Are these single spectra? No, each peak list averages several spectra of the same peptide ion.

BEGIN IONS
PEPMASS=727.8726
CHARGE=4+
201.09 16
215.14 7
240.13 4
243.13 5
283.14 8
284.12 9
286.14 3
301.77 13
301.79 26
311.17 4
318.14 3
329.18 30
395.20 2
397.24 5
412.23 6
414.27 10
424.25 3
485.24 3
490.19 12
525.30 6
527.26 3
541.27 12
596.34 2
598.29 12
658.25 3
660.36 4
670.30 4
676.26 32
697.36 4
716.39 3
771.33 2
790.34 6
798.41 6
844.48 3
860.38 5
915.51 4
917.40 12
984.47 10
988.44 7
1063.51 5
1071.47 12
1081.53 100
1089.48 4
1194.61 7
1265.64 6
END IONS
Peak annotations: y3 +QHK 412.23; y4 +D 527.26; y5 +A 598.29; y6 +V 697.36; y7 +T 798.41; y9 +GE 984.47; y10 +P 1081.53; y10^2 541.27; y11 +L 1194.61; y12 +A 1265.64; b9 860.38; y3-NH3 395.20; y10-H2O 1063.51; internal TI 215.14; internal EI 243.13; internal PGE 284.12; internal VAD 286.14; internal PGY 318.14; internal SGLA 329.18; internal PGYGD 490.19
Putative peptide: ALPGYGDGEIQATISGLALPGETVADQHK (90%)
PTMs: none
Calculated mass: 2907.4614 Da
Explained intensity: 56%
From protein: Alpha-2-macroglobulin (yfhM, P76578)
Position in protein: 1089-1117

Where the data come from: Taxonomy: Escherichia coli. Ions fragmented via HCD.